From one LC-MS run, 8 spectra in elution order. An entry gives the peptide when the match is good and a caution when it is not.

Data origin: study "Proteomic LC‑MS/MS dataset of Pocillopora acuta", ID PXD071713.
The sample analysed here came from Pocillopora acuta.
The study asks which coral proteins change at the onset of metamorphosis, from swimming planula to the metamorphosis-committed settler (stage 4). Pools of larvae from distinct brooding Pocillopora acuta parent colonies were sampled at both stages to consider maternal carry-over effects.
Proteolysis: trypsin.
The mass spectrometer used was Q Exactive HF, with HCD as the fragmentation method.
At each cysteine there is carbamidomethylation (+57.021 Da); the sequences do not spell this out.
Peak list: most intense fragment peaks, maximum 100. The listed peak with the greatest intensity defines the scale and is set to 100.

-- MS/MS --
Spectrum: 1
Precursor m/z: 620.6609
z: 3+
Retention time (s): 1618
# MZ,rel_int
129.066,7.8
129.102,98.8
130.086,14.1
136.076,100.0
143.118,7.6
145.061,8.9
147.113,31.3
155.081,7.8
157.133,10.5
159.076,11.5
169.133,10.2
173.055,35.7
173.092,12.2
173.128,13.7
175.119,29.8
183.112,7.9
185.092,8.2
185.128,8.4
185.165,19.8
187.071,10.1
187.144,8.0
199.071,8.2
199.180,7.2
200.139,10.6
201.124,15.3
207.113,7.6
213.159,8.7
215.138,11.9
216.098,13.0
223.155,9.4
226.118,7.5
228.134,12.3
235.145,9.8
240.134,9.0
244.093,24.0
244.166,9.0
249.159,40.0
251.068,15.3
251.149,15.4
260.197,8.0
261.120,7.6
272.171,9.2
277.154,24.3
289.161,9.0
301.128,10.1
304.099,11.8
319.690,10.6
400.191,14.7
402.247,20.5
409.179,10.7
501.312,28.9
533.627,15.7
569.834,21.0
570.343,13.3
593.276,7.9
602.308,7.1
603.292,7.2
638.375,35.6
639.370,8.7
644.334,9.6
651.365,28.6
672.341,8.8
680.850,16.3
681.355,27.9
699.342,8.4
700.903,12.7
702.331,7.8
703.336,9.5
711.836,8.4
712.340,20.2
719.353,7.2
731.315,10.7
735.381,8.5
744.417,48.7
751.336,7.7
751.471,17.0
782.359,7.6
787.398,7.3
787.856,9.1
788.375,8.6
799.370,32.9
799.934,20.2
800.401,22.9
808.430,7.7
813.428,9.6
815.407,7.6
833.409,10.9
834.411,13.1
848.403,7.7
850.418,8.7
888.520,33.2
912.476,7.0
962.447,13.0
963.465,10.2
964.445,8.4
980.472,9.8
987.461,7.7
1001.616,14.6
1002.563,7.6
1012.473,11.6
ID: DGAQSVYHLHIHVIGGR with an M+1 precursor
Confidence in the match: very strong, 99%
Peak assignments: [(136.076, "immonium Y"), (145.061, "a2"), (173.055, "b2"), (175.119, "y1"), (216.098, "a3"), (228.134, "int. IGG"), (244.093, "b3"), (289.161, "y3"), (319.690, "y6^2"), (402.247, "y4"), (501.312, "y5"), (569.834, "y10^2"), (602.308, "b11-H2O^2"), (638.375, "y6"), (651.365, "y11^2"), (700.903, "y12^2"), (744.417, "y13^2"), (799.934, "y14-NH3^2"), (834.411, "b16-NH3^2"), (888.520, "y8")]

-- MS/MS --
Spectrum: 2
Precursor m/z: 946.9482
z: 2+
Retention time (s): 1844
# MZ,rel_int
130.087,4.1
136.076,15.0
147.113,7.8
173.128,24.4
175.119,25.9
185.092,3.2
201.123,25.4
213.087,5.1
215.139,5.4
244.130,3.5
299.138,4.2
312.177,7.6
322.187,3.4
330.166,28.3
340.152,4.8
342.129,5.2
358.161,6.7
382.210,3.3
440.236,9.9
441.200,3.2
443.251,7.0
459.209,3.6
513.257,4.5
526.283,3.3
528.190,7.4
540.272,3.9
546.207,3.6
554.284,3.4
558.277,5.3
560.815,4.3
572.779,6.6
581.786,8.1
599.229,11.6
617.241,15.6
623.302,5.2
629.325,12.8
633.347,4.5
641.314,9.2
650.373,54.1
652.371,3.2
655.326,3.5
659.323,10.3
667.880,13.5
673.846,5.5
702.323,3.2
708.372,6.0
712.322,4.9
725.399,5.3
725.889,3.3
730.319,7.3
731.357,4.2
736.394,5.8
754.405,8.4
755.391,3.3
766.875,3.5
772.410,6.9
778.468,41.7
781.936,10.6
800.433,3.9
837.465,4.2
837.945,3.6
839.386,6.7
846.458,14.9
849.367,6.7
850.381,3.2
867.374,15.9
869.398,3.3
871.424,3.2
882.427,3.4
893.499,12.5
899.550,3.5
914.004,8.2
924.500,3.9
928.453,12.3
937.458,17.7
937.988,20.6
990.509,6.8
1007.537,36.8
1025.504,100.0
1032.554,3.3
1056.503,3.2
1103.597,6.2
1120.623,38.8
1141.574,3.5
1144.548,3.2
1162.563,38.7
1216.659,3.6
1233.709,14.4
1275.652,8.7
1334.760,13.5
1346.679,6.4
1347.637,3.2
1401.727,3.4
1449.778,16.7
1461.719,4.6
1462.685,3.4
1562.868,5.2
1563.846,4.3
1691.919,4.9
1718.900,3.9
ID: ETEADAIHPGYGFLSER with an M+1 precursor
Confidence in the match: very strong, 99%
Peak assignments: [(136.076, "immonium Y"), (175.119, "y1"), (213.087, "b2-H2O"), (322.187, "int. AIH"), (330.166, "int. LSE"), (342.129, "b3-H2O"), (513.257, "y9^2"), (528.190, "b5-H2O"), (546.207, "b5"), (572.779, "y10-H2O^2"), (581.786, "y10^2"), (599.229, "b6-H2O"), (617.241, "b6"), (629.325, "y11-H2O^2"), (633.347, "y5-H2O"), (673.846, "y12^2"), (708.372, "y6"), (712.322, "b7-H2O"), (730.319, "b7"), (731.357, "y13^2"), (766.875, "y14^2"), (839.386, "a8"), (849.367, "b8-H2O"), (850.381, "b16-H2O^2"), (867.374, "b8"), (871.424, "y7"), (928.453, "y8"), (937.458, "parent-H2O^2"), (1025.504, "y9"), (1144.548, "y10-H2O"), (1162.563, "y10"), (1275.652, "y11"), (1346.679, "y12"), (1461.719, "y13")]

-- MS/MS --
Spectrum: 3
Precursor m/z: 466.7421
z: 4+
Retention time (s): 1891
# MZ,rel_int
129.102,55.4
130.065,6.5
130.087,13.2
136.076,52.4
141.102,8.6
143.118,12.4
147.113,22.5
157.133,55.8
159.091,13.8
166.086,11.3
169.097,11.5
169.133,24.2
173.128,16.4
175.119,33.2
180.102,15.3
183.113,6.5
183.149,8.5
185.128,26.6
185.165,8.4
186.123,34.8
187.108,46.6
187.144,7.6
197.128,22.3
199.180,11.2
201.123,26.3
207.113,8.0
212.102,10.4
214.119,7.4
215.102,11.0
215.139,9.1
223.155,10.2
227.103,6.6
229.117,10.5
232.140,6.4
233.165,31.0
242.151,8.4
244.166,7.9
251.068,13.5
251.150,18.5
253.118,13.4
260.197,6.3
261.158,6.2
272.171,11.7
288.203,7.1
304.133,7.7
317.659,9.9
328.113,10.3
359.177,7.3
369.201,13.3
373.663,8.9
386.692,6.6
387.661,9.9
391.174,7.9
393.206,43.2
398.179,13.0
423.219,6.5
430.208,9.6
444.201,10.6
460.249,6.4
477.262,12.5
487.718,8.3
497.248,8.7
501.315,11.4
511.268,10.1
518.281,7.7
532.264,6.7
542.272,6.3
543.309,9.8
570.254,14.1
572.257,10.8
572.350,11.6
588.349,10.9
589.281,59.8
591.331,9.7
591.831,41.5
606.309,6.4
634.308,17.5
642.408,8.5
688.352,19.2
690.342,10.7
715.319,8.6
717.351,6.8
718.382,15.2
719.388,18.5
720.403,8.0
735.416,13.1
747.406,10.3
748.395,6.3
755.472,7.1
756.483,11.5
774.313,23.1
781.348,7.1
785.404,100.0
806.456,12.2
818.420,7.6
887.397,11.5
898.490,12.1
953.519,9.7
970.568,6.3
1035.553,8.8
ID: ALM[+15.9949]PNWVHLPVGYHGR with an M+1 precursor
Confidence in the match: moderate, 70%
Lower-ranked matches: ALMPNW[+15.9949]VHLPVGYHGR with an M+1 precursor - very weak, 20%; ALMP[+15.9949]NWVHLPVGYHGR with an M+1 precursor - very weak, 5%
Localization is not certain.
Peak assignments, assuming the first: [(136.076, "immonium Y"), (157.133, "a2"), (159.091, "immonium W"), (175.119, "y1"), (185.128, "b2"), (232.140, "y2"), (369.201, "y3"), (393.206, "y7^2"), (398.179, "int. PNW"), (497.248, "int. PNWV"), (511.268, "y13^3"), (518.281, "y9^2"), (532.264, "y4"), (572.257, "y5-NH3"), (589.281, "y5"), (634.308, "int. PNWVH"), (688.352, "y6"), (785.404, "y7"), (898.490, "y8"), (1035.553, "y9")]

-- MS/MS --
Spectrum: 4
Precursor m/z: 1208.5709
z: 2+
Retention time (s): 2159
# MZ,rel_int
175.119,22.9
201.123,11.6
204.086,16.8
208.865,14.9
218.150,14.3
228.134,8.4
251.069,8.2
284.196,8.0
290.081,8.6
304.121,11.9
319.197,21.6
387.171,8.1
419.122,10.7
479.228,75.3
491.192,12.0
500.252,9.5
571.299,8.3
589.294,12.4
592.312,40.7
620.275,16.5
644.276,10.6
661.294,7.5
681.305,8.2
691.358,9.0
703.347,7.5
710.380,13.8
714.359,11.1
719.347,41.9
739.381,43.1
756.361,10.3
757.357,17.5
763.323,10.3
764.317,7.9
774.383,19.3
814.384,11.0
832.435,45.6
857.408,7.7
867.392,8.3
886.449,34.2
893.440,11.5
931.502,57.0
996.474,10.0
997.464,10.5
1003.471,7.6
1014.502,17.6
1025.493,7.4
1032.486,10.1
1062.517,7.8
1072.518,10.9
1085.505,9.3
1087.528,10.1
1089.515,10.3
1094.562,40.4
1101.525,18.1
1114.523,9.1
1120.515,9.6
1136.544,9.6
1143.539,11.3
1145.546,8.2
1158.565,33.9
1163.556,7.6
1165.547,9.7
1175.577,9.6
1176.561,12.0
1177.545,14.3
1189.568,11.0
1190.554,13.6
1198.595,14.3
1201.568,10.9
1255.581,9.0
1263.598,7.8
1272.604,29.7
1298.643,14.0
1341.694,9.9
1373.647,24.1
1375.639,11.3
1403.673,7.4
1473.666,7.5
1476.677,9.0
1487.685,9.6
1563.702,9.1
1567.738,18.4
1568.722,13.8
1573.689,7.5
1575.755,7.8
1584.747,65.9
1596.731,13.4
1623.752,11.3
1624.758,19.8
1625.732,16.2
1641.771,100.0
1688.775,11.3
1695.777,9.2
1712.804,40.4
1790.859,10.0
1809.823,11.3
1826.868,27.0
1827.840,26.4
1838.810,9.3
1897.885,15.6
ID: GILSM[+15.9949]ANAGPNTNGSQFFICTAK with an M+1 precursor
Confidence in the match: very strong, 99%
Peak assignments: [(201.123, "y2-NH3"), (218.150, "y2"), (284.196, "b3"), (319.197, "y3"), (479.228, "y4"), (500.252, "b5-H2O"), (571.299, "b6-H2O"), (589.294, "b6"), (592.312, "y5"), (703.347, "b7"), (710.380, "b8-CH4SO"), (739.381, "y6"), (756.361, "b8-H2O"), (757.357, "b8-NH3"), (774.383, "b8"), (814.384, "b9-NH3"), (886.449, "y7"), (997.464, "y8-NH3"), (1014.502, "y8"), (1101.525, "y9"), (1114.523, "y21-NH3^2"), (1143.539, "b12"), (1158.565, "y10"), (1255.581, "y11-NH3"), (1272.604, "y11"), (1373.647, "y12"), (1487.685, "y13"), (1567.738, "y14-NH3"), (1584.747, "y14"), (1623.752, "y15-H2O"), (1624.758, "y15-NH3"), (1641.771, "y15"), (1695.777, "y16-NH3"), (1712.804, "y16"), (1809.823, "y17-NH3"), (1826.868, "y17"), (1897.885, "y18")]

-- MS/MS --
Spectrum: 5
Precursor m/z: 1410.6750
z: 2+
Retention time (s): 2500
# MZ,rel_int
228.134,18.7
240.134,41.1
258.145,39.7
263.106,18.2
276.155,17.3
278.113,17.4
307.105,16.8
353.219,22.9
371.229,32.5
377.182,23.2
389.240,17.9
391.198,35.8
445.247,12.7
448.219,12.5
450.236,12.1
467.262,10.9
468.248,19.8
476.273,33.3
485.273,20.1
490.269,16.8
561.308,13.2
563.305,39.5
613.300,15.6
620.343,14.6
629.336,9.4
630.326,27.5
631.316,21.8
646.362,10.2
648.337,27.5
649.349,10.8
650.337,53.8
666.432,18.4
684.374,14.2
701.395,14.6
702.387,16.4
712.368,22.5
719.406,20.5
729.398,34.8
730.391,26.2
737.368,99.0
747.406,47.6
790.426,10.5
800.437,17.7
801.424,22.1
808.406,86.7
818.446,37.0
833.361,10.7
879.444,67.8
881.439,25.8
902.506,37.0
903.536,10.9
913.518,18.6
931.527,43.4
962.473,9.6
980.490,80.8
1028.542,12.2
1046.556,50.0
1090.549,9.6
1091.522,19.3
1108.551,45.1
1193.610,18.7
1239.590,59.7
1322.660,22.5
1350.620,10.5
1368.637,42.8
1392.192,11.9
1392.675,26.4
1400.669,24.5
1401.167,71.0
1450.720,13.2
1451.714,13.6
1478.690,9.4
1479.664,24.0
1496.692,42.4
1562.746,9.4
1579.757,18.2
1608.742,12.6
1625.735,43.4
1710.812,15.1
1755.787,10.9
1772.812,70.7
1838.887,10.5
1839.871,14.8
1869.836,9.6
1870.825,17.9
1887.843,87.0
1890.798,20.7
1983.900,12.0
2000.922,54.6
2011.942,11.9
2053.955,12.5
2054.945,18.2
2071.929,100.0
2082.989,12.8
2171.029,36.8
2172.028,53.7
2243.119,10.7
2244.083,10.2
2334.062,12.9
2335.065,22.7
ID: EKLNYVALDFEQEMQTAASSSSLEK with an M+2 precursor
Confidence in the match: very strong, 99%
Peak assignments: [(228.134, "int. LN"), (240.134, "b2-H2O"), (258.145, "b2"), (276.155, "y2"), (278.113, "int. NY"), (353.219, "b3-H2O"), (371.229, "b3"), (377.182, "int. NYV"), (389.240, "y3"), (391.198, "int. LNY"), (448.219, "int. NYVA"), (467.262, "b4-H2O"), (468.248, "b4-NH3"), (476.273, "y4"), (485.273, "b4"), (490.269, "int. LNYV"), (563.305, "y5"), (620.343, "a5"), (630.326, "b5-H2O"), (631.316, "b5-NH3"), (648.337, "b5"), (650.337, "y6"), (719.406, "a6"), (729.398, "b6-H2O"), (737.368, "y7"), (747.406, "b6"), (800.437, "b7-H2O"), (801.424, "b7-NH3"), (808.406, "y8"), (818.446, "b7"), (879.444, "y9"), (903.536, "a8"), (913.518, "b8-H2O"), (931.527, "b8"), (962.473, "y10-H2O"), (980.490, "y10"), (1028.542, "b9-H2O"), (1046.556, "b9"), (1090.549, "y11-H2O"), (1091.522, "y11-NH3"), (1108.551, "y11"), (1193.610, "b10"), (1239.590, "y12"), (1322.660, "b11"), (1350.620, "y13-H2O"), (1368.637, "y13"), (1400.669, "parent-H2O^2"), (1401.167, "parent-NH3^2"), (1450.720, "b12"), (1451.714, "b12 isotope"), (1478.690, "y14-H2O"), (1479.664, "y14-NH3"), (1496.692, "y14"), (1562.746, "b13-NH3"), (1579.757, "b13"), (1625.735, "y15"), (1710.812, "b14"), (1755.787, "y16-NH3"), (1772.812, "y16"), (1838.887, "b15"), (1869.836, "y17-H2O"), (1870.825, "y17-NH3"), (1887.843, "y17"), (1983.900, "y18-NH3"), (2000.922, "y18"), (2053.955, "y19-H2O"), (2054.945, "y19-NH3"), (2071.929, "y19"), (2171.029, "y20"), (2172.028, "y20 isotope"), (2334.062, "y21"), (2335.065, "y21 isotope")]

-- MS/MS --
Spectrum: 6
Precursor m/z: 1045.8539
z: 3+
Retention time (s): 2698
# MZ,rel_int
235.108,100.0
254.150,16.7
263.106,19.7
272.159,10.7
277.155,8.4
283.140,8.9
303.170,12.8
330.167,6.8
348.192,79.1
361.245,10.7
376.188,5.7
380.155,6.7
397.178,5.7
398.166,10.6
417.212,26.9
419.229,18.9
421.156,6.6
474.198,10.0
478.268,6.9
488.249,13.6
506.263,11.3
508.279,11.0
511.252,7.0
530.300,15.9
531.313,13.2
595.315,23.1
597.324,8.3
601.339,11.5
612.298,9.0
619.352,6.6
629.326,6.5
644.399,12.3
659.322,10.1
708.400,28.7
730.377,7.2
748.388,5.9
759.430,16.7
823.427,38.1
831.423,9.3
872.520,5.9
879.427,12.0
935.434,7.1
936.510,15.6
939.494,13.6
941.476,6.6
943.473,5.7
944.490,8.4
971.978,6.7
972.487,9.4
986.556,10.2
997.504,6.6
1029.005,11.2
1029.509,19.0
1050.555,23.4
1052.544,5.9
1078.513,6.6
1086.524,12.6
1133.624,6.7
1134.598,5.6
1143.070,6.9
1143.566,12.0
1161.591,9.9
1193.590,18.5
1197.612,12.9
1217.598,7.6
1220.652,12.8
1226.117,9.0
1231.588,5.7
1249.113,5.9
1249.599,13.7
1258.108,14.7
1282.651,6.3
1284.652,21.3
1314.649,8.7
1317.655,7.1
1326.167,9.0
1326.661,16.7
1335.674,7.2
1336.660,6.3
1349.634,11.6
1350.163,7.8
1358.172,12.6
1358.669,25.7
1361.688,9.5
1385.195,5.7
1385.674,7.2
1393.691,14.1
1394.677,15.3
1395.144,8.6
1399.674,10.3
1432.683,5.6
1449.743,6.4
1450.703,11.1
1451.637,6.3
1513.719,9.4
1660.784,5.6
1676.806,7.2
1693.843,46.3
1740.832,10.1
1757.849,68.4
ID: AYLASLETLDNGKPFNDSFNIDLSM[+15.9949]TIK with an M+2 precursor
Confidence in the match: very strong, 99%
Peak assignments: [(235.108, "b2"), (254.150, "int. LAS-H2O"), (272.159, "int. LAS"), (277.155, "int. YL"), (330.167, "int. SLE"), (348.192, "b3"), (361.245, "y3"), (419.229, "b4"), (474.198, "int. PFND"), (478.268, "a5"), (488.249, "b5-H2O"), (506.263, "b5"), (508.279, "y4"), (531.313, "y5-CH4SO"), (595.315, "y5"), (601.339, "b6-H2O"), (619.352, "b6"), (644.399, "y6-CH4SO"), (708.400, "y6"), (730.377, "b7-H2O"), (748.388, "b7"), (759.430, "y7-CH4SO"), (823.427, "y7"), (831.423, "b8-H2O"), (879.427, "y15^2"), (936.510, "y8"), (943.473, "y16^2"), (971.978, "y17^2"), (972.487, "y17^2 isotope"), (986.556, "y9-CH4SO"), (1029.005, "y18^2"), (1029.509, "y18^2 isotope"), (1050.555, "y9"), (1086.524, "y19^2"), (1133.624, "y10-CH4SO"), (1143.070, "y20^2"), (1143.566, "y20^2 isotope"), (1161.591, "y21-CH4SO^2"), (1193.590, "y21^2"), (1197.612, "y10"), (1220.652, "y11-CH4SO"), (1231.588, "b12-NH3"), (1249.113, "y22-H2O^2"), (1249.599, "y22-NH3^2"), (1258.108, "y22^2"), (1282.651, "y23-CH4SO^2"), (1284.652, "y11"), (1314.649, "y23^2"), (1326.167, "y24-CH4SO^2"), (1326.661, "y24-CH4SO^2 isotope"), (1335.674, "y12-CH4SO"), (1349.634, "y24-NH3^2"), (1358.172, "y24^2"), (1358.669, "y24^2 isotope"), (1361.688, "y25-CH4SO^2"), (1393.691, "y25^2"), (1399.674, "y12"), (1513.719, "y13"), (1660.784, "y14"), (1693.843, "y15-CH4SO"), (1740.832, "y15-NH3"), (1757.849, "y15")]

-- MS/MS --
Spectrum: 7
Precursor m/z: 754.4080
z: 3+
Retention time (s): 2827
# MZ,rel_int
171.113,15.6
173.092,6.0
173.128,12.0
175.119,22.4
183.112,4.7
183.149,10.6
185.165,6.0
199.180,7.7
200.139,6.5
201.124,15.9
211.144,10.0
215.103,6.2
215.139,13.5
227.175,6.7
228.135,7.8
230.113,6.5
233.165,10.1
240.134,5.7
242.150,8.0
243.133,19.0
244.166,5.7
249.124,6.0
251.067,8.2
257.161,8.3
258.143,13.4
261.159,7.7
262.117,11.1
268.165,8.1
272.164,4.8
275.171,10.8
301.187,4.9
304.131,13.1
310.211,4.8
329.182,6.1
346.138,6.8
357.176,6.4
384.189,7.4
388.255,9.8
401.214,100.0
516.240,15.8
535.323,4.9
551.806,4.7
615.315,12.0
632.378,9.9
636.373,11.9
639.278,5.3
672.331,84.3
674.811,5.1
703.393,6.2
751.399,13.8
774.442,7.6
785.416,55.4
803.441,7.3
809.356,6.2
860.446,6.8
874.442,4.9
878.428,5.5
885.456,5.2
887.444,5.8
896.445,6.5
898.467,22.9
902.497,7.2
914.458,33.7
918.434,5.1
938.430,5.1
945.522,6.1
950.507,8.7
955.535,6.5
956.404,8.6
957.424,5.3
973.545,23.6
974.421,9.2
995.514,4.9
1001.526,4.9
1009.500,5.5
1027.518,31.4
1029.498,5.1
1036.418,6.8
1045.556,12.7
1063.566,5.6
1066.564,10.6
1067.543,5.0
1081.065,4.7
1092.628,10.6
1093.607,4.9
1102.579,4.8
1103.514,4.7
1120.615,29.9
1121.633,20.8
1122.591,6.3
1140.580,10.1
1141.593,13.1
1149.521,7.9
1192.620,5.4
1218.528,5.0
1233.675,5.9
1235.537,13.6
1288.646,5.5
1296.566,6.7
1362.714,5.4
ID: VATATRPYLFIEFDTFIQK with an M+1 precursor
Confidence in the match: very strong, 99%
Peak assignments: [(171.113, "b2"), (244.166, "a3"), (257.161, "y2-H2O"), (258.143, "y2-NH3"), (268.165, "y4^2"), (272.164, "b3"), (275.171, "y2"), (388.255, "y3"), (535.323, "y4"), (551.806, "b10-H2O^2"), (636.373, "y5"), (751.399, "y6"), (898.467, "y7"), (950.507, "y15-H2O^2"), (955.535, "b9-H2O"), (973.545, "b9"), (1009.500, "y8-H2O"), (1027.518, "y8"), (1045.556, "y17^2"), (1081.065, "y18^2"), (1120.615, "b10"), (1122.591, "y9-H2O"), (1140.580, "y9"), (1141.593, "y9 isotope")]

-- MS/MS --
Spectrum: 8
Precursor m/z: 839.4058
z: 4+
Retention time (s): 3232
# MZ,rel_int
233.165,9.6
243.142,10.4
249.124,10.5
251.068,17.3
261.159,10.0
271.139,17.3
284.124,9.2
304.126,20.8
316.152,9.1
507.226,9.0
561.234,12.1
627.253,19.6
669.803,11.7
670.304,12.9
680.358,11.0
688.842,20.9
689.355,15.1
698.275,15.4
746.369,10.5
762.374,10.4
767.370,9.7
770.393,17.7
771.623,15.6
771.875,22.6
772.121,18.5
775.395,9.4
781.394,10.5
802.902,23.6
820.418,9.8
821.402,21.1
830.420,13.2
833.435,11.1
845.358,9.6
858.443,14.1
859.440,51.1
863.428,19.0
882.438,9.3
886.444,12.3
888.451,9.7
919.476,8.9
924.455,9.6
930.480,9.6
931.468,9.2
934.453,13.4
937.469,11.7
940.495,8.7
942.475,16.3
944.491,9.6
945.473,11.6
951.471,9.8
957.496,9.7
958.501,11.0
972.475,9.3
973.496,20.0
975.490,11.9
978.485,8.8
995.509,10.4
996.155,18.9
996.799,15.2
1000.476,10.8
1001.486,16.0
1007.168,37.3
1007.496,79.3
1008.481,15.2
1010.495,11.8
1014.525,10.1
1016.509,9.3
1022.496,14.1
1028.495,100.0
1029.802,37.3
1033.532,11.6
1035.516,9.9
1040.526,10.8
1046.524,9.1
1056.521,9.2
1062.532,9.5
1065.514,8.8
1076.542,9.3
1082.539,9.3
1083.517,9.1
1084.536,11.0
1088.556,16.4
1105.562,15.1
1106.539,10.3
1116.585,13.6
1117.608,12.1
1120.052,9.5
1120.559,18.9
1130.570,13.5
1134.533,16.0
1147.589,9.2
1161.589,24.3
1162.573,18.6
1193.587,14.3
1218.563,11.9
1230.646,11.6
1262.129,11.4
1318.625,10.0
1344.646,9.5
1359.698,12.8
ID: GNVPADNYHFFM[+15.9949]NILLDTLRDEIAACAEK with an M+1 precursor
Confidence in the match: strong, 95%
Peak assignments: [(243.142, "a3"), (271.139, "b3"), (284.124, "int. PAD"), (316.152, "y6-H2O^2"), (507.226, "y4"), (561.234, "y5-NH3"), (688.842, "y12^2"), (746.369, "y13^2"), (762.374, "y7"), (771.623, "y26^4"), (771.875, "y26^4 isotope"), (772.121, "y26^4 2nd isotope"), (802.902, "y14^2"), (859.440, "y15^2"), (972.475, "y24^3"), (996.155, "y25^3"), (1014.525, "y18-CH4SO^2"), (1028.495, "y26^3"), (1046.524, "y18^2"), (1120.052, "y19^2"), (1120.559, "y19^2 isotope"), (1161.589, "y20-CH4SO^2"), (1162.573, "y10"), (1193.587, "y20^2"), (1262.129, "y21^2"), (1344.646, "b23-NH3^2")]